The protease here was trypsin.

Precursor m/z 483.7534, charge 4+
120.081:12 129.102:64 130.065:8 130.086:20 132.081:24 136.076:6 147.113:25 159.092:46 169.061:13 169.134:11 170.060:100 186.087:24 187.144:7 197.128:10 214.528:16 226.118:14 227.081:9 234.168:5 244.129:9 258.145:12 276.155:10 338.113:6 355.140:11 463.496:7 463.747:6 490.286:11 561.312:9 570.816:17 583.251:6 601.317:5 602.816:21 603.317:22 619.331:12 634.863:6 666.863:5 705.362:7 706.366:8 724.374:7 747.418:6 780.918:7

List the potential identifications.
WGQLDKPVNM(ox)KETIEK
Confidence: 0.99

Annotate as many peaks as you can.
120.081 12 ?
129.102 64 y1-18
130.065 8 ?
130.086 20 y1-17
132.081 24 ?
136.076 6 ?
147.113 25 y1
159.092 46 Imm-W
169.061 13 ?
169.134 11 ?
170.060 100 ?
186.087 24 ?
187.144 7 ?
197.128 10 ?
214.528 16 ?
226.118 14 ?
227.081 9 ?
234.168 5 ?
244.129 9 ?
258.145 12 y2-18
276.155 10 y2
338.113 6 ?
355.140 11 b3-17
463.496 7 ?
463.747 6 ?
490.286 11 y4
561.312 9 ?
570.816 17 y10-64^2
583.251 6 b5-17
601.317 5 y5-18
602.816 21 y10^2
603.317 22 y10^2 isotope
619.331 12 y5
634.863 6 y11-64^2
666.863 5 y11^2
705.362 7 ?
706.366 8 ?
724.374 7 y12^2
747.418 6 y6
780.918 7 y13^2